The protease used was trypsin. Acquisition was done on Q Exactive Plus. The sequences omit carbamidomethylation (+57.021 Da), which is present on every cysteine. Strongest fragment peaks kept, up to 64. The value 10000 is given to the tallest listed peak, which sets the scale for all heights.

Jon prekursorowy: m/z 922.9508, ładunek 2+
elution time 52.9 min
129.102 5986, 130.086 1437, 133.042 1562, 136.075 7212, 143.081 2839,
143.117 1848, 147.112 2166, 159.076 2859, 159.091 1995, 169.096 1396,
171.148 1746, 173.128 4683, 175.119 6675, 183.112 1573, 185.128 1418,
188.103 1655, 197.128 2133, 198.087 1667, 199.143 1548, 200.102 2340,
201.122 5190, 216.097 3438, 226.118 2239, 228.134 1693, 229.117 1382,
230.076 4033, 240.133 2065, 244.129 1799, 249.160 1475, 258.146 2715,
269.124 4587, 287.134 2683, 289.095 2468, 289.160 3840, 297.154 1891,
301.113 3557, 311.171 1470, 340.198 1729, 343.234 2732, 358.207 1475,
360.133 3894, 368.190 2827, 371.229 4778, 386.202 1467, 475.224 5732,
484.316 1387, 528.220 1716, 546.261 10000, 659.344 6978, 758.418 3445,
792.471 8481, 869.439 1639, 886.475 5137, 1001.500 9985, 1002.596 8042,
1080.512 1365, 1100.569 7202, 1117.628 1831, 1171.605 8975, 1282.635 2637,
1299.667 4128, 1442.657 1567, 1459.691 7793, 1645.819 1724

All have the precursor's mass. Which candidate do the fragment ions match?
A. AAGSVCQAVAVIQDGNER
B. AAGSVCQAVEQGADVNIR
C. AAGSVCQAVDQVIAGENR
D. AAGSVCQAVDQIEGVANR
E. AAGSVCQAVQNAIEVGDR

Final answer: C, AAGSVCQAVDQVIAGENR. Count of matched b and y ions: 12 for A, 11 for B, 16 for C, 14 for D and 11 for E.

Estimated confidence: 99%
Explained peaks:
* 133.04 = imm. C(cam)
* 143.08 = b2
* 175.12 = y1
* 185.13 = internal-IA
* 198.09 = internal-AGS-H2O
* 200.10 = b3
* 216.10 = internal-AGS
* 226.12 = internal-GSV-H2O
* 228.13 = internal-QV
* 244.13 = internal-GSV
* 269.12 = b4-H2O
* 287.13 = b4
* 289.10 = internal-CQ
* 289.16 = y2
* 301.11 = internal-GEN
* 358.21 = a5
* 360.13 = internal-CQA
* 368.19 = b5-H2O
* 386.20 = b5
* 475.22 = y4
* 528.22 = b6-H2O
* 546.26 = y5
* 659.34 = y6
* 758.42 = y7
* 869.44 = y8-NH3
* 886.48 = y8
* 1001.50 = y9
* 1100.57 = y10
* 1171.61 = y11
* 1282.64 = y12-NH3
* 1299.67 = y12
* 1442.66 = y13-NH3
* 1459.69 = y13